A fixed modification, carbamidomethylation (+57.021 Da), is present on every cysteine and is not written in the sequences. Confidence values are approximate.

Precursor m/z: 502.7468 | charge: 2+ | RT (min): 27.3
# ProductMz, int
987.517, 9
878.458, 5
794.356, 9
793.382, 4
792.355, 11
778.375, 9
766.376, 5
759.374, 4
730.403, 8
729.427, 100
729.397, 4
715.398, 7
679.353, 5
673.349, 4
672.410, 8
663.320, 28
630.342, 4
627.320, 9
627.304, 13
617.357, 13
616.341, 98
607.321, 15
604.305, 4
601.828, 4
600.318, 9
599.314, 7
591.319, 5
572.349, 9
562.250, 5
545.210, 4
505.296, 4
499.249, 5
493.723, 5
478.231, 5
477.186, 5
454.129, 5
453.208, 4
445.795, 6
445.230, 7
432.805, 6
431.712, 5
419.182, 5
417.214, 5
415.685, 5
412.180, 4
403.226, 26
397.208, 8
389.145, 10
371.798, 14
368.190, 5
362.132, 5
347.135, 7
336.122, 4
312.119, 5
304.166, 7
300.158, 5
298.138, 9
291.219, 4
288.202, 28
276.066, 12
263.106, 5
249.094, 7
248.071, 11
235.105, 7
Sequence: DCLNVDLR
Probability: 99%
PTMs: only the fixed ones
Chemical formula: C40H69N13O15S
Protein match: Hypothetical conserved protein (BruAb1_1372, Q57CD1)
Taxon: Brucella abortus
Measured neutral mass: 1003.479 Da
Order taken from the database: N4-V5, L7-R8
Peak annotations: 288.202 y(2)+ +LR, 403.226 y(3)+ +D, 616.341 y(5)+ +NV, 729.427 y(6)+ +L, 445.230 y(7)++ +C, 276.066 b(2)+ +DC, 389.145 b(3)+ +L, 599.314 y(5)-NH3+, 300.158 y(5)-NH3++, 248.071 a(2)+

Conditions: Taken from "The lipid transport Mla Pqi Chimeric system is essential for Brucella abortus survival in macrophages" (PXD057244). The biological material was derived from Brucella abortus. The study characterises Mpc, a lipid transport complex with homology to the Mla and Pqi systems, in Brucella abortus, looking at its roles in envelope stress tolerance, macrophage survival and outer membrane vesicle lipid composition. This proteomics dataset is a Strep-tag pull-down of MpcA from a strain carrying chromosomal MpcA-StrepTag, used to identify its interaction partners. Recorded for this sample: material: cell lysate; extract: Strep-tag affinity pull-down of MpcA (MagStrep XT beads). The digesting enzyme was trypsin. Mass spectrometer used: timsTOF Pro.